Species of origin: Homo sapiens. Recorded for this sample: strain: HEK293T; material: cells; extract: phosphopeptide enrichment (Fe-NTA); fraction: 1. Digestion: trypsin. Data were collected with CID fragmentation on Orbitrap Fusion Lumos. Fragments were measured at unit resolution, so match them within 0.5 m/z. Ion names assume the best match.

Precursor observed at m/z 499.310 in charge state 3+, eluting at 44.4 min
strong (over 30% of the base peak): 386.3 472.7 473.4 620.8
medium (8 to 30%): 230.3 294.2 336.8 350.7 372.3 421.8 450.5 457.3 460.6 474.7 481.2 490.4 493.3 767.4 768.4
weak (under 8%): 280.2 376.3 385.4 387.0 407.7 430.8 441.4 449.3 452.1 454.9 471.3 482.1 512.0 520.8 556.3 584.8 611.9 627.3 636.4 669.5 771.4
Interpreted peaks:
m/z 376.3: y1
m/z 473.4: y2
m/z 294.2: b1^2
m/z 350.7: b2^2
m/z 771.4: b3
m/z 386.3: b3^2
m/z 421.8: b4^2
m/z 556.3: y3-98
m/z 636.4: y3-18
m/z 627.3: y4-98
m/z 512.0: b6-98^2
m/z 493.3: prec-18^3
Plausible peptides: {"[+229.1629]-K[+229.1629]LAAT[+79.9663]PK[+229.1629]": "99%"}
Molecular formula: C57[13C]12H122N12[15N]3O18P | Backbone bonds with an ion: 6 of 6 | Species: Homo sapiens | Neutral mass: 1494.908 Da | Residues whose order the peaks leave open: none